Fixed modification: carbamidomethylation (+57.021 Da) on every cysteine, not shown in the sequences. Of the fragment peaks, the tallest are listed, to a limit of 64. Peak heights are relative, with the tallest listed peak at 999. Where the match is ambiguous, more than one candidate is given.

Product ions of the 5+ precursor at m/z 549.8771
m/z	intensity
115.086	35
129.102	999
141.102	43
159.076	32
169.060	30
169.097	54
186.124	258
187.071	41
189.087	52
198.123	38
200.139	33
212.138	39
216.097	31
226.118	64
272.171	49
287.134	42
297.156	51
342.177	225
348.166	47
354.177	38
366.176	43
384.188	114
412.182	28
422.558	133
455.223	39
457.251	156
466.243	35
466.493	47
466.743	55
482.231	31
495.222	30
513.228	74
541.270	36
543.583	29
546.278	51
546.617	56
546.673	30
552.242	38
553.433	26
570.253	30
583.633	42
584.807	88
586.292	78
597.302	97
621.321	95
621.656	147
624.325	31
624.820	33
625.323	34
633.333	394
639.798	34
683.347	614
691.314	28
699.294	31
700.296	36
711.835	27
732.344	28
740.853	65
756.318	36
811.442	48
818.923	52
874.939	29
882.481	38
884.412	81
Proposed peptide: (pyro)-QGKSEGEGKPQGEGKPASQAKPEGQPR
ID confidence: very strong, 99%
Could also be: none close
PTMs: cyclisation to pyroglutamate on the N-terminus | Monoisotopic mass: 2744.3478 Da | Precursor mass error: +0.5 ppm | Intensity explained: 68% | Precursor neutral mass: 2744.349 Da
Ions assigned:
* 272.171 = y2
* 457.251 = y4
* 586.292 = y5
* 683.347 = y6
* 342.177 = y6++
* 811.442 = y7
* 882.481 = y8
* 584.807 = y11++
* 633.333 = y12++
* 422.558 = y12+++
* 818.923 = y16++
* 621.321 = y18+++
* 169.060 = b2
* 297.156 = b3
* 384.188 = b4
* 513.228 = b5
* 570.253 = b6
* 699.294 = b7
* 756.318 = b8
* 884.412 = b9
* 740.853 = b15++
* 624.325 = y12-H2O++
* 624.820 = y12-NH3++
* 366.176 = b4-H2O
* 495.222 = b5-H2O
* 552.242 = b6-H2O
* 482.231 = b10-H2O++
* 732.344 = b15-NH3++
* 141.102 = internal PA-CO
* 159.076 = internal AS
* 169.097 = internal PA
* 186.124 = internal GK
* 187.071 = internal EG
* 198.123 = internal PQ-CO
* 200.139 = internal AK
* 216.097 = internal SQ
* 226.118 = internal PQ
* 287.134 = internal ASQ
* 412.182 = internal PQGE
* 455.223 = internal PASQA
* 597.302 = internal PQGEGK
* 621.656 = y18+++ isotope
* 625.323 = y12-NH3++ isotope

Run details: Sample origin: Homo sapiens. Recorded for this sample: clinical group: histologically normal; time: adult; material: frontal cortex; extract: basic reversed-phase peptide fractionation; method: basic reversed-phase fractionation, LTQ Orbitrap Elite; fraction: 01. Digest: trypsin. Fragmentation: HCD.